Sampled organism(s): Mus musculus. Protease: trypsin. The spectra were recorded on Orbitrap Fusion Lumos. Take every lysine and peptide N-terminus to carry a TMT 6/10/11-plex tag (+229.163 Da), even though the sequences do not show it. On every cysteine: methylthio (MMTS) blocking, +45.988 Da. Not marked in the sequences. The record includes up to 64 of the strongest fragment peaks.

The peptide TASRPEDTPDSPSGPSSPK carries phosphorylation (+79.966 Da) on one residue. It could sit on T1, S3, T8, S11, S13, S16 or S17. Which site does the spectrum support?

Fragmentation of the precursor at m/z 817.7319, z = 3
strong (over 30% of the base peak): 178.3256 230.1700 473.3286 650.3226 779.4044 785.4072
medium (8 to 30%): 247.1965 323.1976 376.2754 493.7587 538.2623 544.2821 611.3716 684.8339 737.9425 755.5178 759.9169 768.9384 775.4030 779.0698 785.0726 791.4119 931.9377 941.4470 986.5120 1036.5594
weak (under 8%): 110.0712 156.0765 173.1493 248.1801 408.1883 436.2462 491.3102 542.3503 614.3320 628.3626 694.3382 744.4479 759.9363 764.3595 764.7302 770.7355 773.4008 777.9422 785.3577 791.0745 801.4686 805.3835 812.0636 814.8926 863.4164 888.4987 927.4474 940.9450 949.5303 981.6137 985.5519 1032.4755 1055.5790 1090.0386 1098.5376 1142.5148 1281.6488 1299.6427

When tested against y(7) at 888.4987 and y(8) at 985.5519, the placement at S11 holds and the placement at S13 does not. With the modification on S11 there is a fit to b(8)²⁺ at 544.2821, b(10)²⁺ at 650.3226 and b(10) at 1299.6427; with it on T8 there is not. A fit to y(5) at 744.4479, y(6) at 801.4686 and y(8) at 985.5519 is obtained with S11 and not with S16. The modification lies on S11, hence TASRPEDTPDS[+79.9663]PSGPSSPK.

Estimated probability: 0.99
Assigned peaks:
473.33 → y(2)
650.32 → b(10)²⁺
230.17 → intact tag
493.76 → b(7)²⁺
785.07 → p-H3PO4³⁺
376.28 → y(1)
544.28 → b(8)²⁺
323.20 → b(4)²⁺
986.51 → b(7)
684.83 → b(11)-H3PO4²⁺
985.55 → y(8)
940.95 → b(17)-H3PO4²⁺
542.35 → y(3)-H2O
812.06 → p-NH3³⁺
801.47 → y(6)
1299.64 → b(10)
744.45 → y(5)
436.25 → b(6)²⁺
888.50 → y(7)
805.38 → b(14)-H3PO4²⁺
628.36 → b(4)-NH3